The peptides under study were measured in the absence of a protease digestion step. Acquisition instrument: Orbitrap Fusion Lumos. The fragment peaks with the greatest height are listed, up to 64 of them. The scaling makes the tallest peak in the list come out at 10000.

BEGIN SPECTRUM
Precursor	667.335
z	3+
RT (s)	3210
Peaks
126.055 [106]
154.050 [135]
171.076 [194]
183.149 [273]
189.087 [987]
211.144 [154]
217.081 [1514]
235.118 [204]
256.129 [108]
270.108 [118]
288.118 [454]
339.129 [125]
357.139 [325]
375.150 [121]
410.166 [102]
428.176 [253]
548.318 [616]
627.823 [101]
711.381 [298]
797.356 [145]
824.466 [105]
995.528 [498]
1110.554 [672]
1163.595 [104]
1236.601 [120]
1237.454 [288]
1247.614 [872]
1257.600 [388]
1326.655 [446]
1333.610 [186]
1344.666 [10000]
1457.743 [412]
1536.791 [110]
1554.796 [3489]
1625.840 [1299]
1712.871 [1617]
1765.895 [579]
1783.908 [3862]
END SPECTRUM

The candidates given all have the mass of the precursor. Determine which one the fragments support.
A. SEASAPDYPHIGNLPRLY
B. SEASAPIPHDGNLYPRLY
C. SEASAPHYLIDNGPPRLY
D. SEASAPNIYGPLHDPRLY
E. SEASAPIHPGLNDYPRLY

SEASAPIPHDGNLYPRLY, choice B.

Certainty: 0.99
Fragment matches: 183.149 is internal PI-CO | 189.087 is a2 | 211.144 is internal PI | 217.081 is b2 | 235.118 is internal PH | 256.129 is internal SAP | 270.108 is b3-H2O | 288.118 is b3 | 357.139 is b4-H2O | 375.150 is b4 | 428.176 is b5-H2O | 548.318 is y4 | 711.381 is y5 | 824.466 is y6 | 995.528 is y8 | 1110.554 is y9 | 1247.614 is y10 | 1326.655 is y11-H2O | 1344.666 is y11 | 1457.743 is y12 | 1536.791 is y13-H2O | 1554.796 is y13 | 1625.840 is y14 | 1712.871 is y15 | 1765.895 is y16-H2O | 1783.908 is y16